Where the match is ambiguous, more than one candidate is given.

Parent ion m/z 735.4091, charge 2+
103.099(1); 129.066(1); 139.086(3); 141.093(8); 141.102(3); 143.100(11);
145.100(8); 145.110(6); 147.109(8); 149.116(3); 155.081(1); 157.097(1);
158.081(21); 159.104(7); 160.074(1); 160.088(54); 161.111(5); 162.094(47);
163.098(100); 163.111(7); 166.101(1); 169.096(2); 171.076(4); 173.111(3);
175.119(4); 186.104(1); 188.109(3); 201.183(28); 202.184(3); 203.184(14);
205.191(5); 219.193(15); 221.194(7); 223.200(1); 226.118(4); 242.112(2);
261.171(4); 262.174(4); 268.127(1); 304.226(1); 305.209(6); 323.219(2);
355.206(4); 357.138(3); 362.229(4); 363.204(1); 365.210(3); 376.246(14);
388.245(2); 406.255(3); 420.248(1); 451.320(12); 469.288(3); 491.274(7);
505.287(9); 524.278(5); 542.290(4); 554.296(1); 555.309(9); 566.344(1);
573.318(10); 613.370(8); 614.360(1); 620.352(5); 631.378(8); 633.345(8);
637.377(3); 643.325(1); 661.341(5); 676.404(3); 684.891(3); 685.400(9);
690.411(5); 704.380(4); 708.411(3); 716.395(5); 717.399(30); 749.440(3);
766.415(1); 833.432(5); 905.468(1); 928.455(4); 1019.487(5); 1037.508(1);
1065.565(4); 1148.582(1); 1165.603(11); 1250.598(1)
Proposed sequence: [iTRAQ8plex]-AEQAEADK[iTRAQ8plex]
Assignment confidence: good
Modifications: an iTRAQ 8-plex tag on the N-terminus and an iTRAQ 8-plex tag on K8; Monoisotopic mass: 1468.7983 Da; Intensity explained: 11%; Backbone bonds with an ion: 7 of 7; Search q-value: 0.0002; Measured neutral mass: 1468.804 Da
Ion assignments: 376.25 b1 | 451.32 y1 | 505.29 b2 | 633.35 b3 | 305.21 intact tag | 1019.49 b7 | 620.35 y3-NH3 | 833.43 b5 | 704.38 b4 | 637.38 y3 | 766.42 y4 | 566.34 y2

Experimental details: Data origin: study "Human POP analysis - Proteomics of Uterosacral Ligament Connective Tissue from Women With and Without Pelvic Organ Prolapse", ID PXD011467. This sample is of Homo sapiens origin. Sample details: material: uterosacral ligament connective tissue. enzyme=trypsin. Spectra were acquired on Q Exactive.